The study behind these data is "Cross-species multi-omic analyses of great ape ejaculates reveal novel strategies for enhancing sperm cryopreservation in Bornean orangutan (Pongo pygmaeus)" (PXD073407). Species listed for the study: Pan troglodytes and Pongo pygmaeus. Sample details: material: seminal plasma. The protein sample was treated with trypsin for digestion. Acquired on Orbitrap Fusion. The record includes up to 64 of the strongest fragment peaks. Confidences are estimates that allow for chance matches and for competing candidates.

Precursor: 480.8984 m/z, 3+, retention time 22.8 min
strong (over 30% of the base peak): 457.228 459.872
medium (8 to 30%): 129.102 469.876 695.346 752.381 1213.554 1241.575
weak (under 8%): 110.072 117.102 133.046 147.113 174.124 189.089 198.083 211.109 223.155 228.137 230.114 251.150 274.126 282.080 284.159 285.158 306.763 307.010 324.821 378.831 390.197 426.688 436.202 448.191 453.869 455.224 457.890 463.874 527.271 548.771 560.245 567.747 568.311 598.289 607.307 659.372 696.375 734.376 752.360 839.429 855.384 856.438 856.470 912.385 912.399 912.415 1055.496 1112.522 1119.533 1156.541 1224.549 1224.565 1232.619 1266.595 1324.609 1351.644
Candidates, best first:
1. (cam)-VQTSLC(cam)PAHQDK, unlikely, 35%
Measured neutral mass: 1439.673 Da
Peak annotations:
110.072: imm. H
129.102: a1
147.113: y1
285.158: b2
390.197: y3
455.224: b4-H2O
568.311: b5-H2O
598.289: y5
695.346: y6
855.384: y7
1055.496: y9
1156.541: y10
1266.595: y11-H2O